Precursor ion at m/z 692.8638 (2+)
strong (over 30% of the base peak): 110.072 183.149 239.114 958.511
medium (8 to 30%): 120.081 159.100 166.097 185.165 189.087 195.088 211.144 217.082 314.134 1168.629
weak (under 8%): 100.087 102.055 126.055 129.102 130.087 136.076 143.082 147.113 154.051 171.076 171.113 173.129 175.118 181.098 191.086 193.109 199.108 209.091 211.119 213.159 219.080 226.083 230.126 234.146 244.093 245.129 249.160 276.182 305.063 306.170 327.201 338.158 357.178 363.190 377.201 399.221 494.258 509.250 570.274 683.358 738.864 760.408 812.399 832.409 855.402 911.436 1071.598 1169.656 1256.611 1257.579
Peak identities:
  958.511 y8
  217.082 b2
  189.087 a2
  314.134 b3
  129.102 y1-H2O
  147.113 y1
  570.274 int PTLEE
  130.087 y1-NH3
  683.358 int PTLEEI
  102.055 Imm-E
  1071.598 y9
  760.408 y6
Candidate sequences: {"SEPIPTLEEIEK": 0.90}
Modifications: none; Intensity explained: 34%; Cleavages seen: 5 of 11; From protein: SPbeta prophage-derived stress response protein SCP1 (yorD, P68575); Protein positions: 54-65; Protein's organism: Bacillus subtilis

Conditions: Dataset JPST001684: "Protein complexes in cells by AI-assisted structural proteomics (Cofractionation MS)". Sampled organism(s): Bacillus subtilis subsp. subtilis str. 168. Experimental condition: strain: 168. Digestion: trypsin. The instrument was Q Exactive.